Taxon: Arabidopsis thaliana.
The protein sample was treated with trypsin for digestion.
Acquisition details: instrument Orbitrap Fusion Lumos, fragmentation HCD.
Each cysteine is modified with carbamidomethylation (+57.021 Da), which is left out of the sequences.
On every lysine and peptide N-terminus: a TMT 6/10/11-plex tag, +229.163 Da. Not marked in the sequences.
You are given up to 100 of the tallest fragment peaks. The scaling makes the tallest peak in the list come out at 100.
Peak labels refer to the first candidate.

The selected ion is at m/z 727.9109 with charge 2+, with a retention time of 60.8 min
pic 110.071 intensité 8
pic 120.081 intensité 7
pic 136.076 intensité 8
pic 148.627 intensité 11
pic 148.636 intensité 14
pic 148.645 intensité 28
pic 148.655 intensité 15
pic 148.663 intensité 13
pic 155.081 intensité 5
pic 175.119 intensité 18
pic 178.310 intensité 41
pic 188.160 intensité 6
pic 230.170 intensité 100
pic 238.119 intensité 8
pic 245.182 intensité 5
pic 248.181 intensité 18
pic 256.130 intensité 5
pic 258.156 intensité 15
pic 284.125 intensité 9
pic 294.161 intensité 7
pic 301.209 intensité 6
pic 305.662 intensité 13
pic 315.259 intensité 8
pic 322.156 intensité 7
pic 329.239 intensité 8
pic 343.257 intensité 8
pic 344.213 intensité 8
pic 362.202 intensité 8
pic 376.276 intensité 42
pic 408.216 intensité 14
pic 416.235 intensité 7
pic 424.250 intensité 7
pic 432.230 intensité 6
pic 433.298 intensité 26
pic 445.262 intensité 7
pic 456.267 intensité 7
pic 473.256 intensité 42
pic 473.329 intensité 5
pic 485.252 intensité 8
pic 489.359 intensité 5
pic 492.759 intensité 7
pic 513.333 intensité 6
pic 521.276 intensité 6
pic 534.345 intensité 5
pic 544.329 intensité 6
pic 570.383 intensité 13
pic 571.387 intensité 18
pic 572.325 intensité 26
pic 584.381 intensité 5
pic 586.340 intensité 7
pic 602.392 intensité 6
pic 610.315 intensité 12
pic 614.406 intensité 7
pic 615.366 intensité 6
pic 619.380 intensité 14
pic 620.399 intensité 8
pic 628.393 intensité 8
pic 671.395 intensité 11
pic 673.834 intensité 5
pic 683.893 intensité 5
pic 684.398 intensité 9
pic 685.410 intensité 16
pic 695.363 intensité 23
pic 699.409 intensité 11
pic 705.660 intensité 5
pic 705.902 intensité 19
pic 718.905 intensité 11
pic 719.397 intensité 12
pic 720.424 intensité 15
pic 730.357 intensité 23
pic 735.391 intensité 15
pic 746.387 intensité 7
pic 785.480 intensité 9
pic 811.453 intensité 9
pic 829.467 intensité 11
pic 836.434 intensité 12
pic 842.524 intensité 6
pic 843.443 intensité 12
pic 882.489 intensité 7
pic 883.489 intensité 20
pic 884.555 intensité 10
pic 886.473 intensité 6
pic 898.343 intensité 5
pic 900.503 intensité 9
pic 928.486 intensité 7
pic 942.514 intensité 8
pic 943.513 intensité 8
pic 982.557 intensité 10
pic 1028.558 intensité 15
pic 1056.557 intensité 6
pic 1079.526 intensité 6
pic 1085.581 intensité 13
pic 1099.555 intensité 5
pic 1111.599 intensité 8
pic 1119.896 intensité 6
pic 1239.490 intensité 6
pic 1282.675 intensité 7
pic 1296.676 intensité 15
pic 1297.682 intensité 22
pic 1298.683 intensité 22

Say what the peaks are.
136.076 is Imm-Y | 230.170 is cleaved tag | 344.213 is b1+ | 376.276 is y1+ | 433.298 is y2+ | 445.262 is a2+ | 473.256 is b2+ | 544.329 is a3+ | 572.325 is b3+ | 619.380 is y3+ | 718.905 is prec-H2O++ | 719.397 is prec-NH3++ | 720.424 is y4+ | 735.391 is b4+ | 836.434 is b5+ | 883.489 is y5+ | 982.557 is y6+ | 1111.599 is y7+

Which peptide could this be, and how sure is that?
NEVYTWGK, 90%

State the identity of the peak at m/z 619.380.
The m/z 619.380 peak is y3+, meaning the last 3 residues (WGK), charge 1+.